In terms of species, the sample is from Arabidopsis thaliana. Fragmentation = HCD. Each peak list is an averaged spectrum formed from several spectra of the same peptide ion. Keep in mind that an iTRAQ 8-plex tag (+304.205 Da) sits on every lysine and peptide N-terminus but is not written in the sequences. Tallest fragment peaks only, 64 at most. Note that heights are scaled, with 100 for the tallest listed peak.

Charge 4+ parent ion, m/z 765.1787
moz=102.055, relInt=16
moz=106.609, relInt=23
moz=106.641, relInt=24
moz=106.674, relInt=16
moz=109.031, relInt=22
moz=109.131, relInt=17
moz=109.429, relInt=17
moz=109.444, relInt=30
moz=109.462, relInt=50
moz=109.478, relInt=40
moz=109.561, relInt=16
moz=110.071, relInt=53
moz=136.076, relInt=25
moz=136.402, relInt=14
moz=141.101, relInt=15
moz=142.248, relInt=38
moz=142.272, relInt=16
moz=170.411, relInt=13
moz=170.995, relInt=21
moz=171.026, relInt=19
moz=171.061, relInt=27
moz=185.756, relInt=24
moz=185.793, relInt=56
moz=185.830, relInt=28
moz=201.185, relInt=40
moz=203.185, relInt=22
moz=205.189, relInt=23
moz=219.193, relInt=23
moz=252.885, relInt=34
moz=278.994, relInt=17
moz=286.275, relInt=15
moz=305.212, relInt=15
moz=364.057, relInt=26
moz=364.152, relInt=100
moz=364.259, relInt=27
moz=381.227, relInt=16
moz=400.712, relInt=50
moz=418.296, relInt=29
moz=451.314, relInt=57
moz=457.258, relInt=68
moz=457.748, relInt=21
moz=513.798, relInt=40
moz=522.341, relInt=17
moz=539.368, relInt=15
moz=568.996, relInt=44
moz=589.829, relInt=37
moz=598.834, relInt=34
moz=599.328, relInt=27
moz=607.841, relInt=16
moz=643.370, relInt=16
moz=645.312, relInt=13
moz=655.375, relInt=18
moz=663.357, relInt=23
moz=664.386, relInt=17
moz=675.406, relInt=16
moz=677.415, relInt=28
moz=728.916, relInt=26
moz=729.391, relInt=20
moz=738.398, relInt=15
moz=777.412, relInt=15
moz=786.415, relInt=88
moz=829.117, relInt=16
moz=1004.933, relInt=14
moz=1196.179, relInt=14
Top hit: SAAEHLISTLEDPVAVVLGSSPEK (probable)
Modified residues: only the fixed ones; Order taken from the database: S1-E4, S8-T9, P13-S21, P22-E23
Fragment annotation: 451.314 [y1 +K]; 677.415 [y3 +PE]; 663.357 [b4]; 400.712 [b5^2 +H]; 457.258 [b6^2 +L]; 513.798 [b7^2 +I]; 607.841 [b9^2 +ST]; 664.386 [b10^2 +L]; 728.916 [b11^2 +E]; 786.415 [b12^2 +D]; 598.834 [b9-H2O^2]; 655.375 [b10-H2O^2]; 777.412 [b12-H2O^2]; 364.259 [a1]; 102.055 [imm(E)]; 110.071 [imm(H)]; 305.212 [whole tag]; 599.328 [b9-H2O^2 isotope]